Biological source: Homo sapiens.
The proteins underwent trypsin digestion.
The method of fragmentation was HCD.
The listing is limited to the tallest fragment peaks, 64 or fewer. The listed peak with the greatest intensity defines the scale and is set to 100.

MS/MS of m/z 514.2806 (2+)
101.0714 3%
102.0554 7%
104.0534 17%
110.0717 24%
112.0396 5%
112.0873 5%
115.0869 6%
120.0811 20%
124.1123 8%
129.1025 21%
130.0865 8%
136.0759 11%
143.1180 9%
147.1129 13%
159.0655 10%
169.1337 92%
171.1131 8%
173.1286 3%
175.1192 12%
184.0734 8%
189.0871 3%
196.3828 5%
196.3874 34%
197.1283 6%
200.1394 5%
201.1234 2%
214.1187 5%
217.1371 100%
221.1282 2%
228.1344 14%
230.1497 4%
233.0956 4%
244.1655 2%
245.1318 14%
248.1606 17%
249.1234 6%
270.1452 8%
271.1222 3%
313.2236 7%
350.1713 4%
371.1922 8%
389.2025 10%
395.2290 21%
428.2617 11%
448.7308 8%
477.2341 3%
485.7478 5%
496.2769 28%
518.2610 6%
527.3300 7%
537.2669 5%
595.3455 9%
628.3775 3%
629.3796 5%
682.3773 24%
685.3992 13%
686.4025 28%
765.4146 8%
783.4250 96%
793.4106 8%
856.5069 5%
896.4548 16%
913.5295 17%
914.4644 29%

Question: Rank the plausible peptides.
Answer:
- IMTSVTFTK (99%)

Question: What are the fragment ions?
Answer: 147.11: y1; 248.16: y2; 395.23: y3; 496.28: y4; 595.35: y5; 682.38: y6; 783.43: y7; 914.46: y8; 245.13: b2; 129.10: y1-18; 130.09: y1-17; 230.15: y2-18; 765.41: y7-18; 896.45: y8-18; 448.73: y8-18(2+); 217.14: a2; 173.13: int. VT-28; 189.09: int. TS; 201.12: int. VT; 221.13: int. TF-28; 233.10: int. MT; 249.12: int. TF; 350.17: int. TFT; 389.20: int. TSVT; 104.05: Imm-M; 120.08: Imm-F

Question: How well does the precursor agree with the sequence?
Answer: Calc. m/z 514.2783, error +4.5 ppm.

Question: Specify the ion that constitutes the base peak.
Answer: m/z 217.1371, ion a2, the first 2 residues (IM), charge 1+, minus CO.